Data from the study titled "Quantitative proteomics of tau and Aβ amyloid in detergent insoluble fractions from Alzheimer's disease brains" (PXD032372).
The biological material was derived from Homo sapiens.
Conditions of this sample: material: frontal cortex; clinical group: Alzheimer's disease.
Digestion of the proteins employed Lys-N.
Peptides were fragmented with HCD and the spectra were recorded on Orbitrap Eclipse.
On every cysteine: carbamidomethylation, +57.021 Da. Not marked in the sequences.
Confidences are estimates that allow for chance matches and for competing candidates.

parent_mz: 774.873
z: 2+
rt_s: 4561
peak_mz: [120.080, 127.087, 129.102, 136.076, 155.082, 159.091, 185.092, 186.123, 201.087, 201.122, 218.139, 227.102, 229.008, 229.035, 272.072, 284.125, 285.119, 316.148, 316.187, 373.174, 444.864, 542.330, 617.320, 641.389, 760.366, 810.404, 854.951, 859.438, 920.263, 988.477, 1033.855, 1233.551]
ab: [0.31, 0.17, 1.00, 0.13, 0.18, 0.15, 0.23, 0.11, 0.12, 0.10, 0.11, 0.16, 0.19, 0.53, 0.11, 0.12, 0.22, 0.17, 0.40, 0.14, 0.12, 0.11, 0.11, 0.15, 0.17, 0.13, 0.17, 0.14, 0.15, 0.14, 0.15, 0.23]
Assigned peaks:
  316.19 y3 +PSL
  760.37 b7
  859.44 b8 +V
  988.48 b9 +E
  1233.55 b11 +NM
  201.12 y2-H2O
Likeliest peptide: KACLDTAVENMPSL (confidence 0.90)
Mods: only the fixed ones; Chemical formula: C64H109N17O23S2; Calculated mass: 1547.7324 Da; Bonds covered: 4 of 13; Protein: Fatty acid synthase (FASN, P49327); Protein positions: 1225-1238; Protein's organism: Homo sapiens; Precursor neutral mass: 1547.731 Da; Residues the ladder does not order: K1-A7, N10-M11, P12-L14